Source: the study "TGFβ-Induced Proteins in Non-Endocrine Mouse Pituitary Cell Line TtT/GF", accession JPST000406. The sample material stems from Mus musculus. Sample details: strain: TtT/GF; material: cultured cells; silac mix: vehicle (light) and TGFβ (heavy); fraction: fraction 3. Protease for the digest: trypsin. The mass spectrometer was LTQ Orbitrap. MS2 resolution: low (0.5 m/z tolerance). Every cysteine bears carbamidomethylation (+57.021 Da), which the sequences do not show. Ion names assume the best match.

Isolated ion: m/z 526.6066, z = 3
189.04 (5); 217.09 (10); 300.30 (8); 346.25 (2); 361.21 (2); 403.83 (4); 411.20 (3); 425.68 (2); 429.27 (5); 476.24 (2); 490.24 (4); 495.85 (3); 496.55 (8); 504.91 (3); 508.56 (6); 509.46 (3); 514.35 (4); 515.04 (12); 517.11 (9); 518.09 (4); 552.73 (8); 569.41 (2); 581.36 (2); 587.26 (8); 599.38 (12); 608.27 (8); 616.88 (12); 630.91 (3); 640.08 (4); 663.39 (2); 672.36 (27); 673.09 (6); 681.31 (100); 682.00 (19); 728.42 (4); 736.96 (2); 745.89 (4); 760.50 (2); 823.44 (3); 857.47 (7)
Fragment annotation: y5+ at 599.38 | y6+ +E at 728.42 | y7+ +E at 857.47 | y8++ +K[+6.0201] at 496.55 | y10++ +QL at 616.88 | y11++ +E at 681.31 | y12++ +E at 745.89 | b2+ +SE at 217.09 | b3+ +E at 346.25 | b5+ +QL at 587.26 | b6++ +K[+6.0201] at 361.21 | b7++ +E at 425.68 | b8++ +E at 490.24 | b11++ +GIE at 640.08 | y5-H2O+ at 581.36 | y11-H2O++ at 672.36 | a2+ at 189.04 | y10-NH3++ or y10-H2O++ at 608.27
Top hit: SEEQLK[+6.0201]EEGIEFK[+6.0201] (high, 99%)
Mods: a heavy SILAC label on K6 and a heavy SILAC label on K13
Molecular formula: C56[13C]12H108N16O26
Theoretical neutral mass: 1576.8023 Da
Bond coverage: 8 of 12
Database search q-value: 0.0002
Protein's organism: Mus musculus
Precursor neutral mass: 1576.798 Da
Stretches of unproven order: Q4-L5, G9-E11, F12-K13